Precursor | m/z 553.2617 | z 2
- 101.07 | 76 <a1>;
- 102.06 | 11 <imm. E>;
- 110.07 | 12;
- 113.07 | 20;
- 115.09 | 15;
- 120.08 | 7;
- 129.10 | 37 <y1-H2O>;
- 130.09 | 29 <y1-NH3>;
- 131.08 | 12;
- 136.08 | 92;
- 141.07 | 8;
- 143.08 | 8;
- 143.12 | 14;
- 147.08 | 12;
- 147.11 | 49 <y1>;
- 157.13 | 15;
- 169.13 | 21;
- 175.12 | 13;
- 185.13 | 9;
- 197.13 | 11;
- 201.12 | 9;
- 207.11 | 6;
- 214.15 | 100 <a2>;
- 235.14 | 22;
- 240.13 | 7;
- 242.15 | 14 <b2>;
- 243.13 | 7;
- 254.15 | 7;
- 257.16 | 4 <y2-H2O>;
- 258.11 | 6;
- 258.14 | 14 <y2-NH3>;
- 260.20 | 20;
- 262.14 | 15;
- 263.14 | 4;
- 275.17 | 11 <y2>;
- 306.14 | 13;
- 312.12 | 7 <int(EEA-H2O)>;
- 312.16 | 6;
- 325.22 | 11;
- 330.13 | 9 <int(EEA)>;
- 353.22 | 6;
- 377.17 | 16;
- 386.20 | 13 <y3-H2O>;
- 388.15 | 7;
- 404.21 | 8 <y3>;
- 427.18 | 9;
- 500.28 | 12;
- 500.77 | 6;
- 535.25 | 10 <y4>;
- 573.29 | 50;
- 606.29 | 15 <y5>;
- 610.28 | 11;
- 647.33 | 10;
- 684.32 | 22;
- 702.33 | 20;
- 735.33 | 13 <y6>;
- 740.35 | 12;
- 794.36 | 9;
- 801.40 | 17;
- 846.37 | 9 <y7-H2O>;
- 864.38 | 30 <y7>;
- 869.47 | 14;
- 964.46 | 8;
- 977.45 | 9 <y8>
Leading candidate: (+57.02)-ALEEAMEQK
Conf.: 0.85
Modifications: carbamidomethylation on the N-terminus; Calculated monoisotopic mass: 1104.5121 Da; Precursor error: -3.0 ppm; Backbone bonds with an ion: 8 of 8; Species: Mus musculus; Precursor neutral mass: 1104.509 Da

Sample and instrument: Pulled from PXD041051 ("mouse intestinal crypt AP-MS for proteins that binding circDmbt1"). Source species: Mus musculus. Recorded for this sample: material: intestinal crypt protein extract; treatment: control RNA probe pull-down; extract: biotin RNA probe pull-down eluate. Digestion enzyme: trypsin. Setup: Q Exactive, HCD.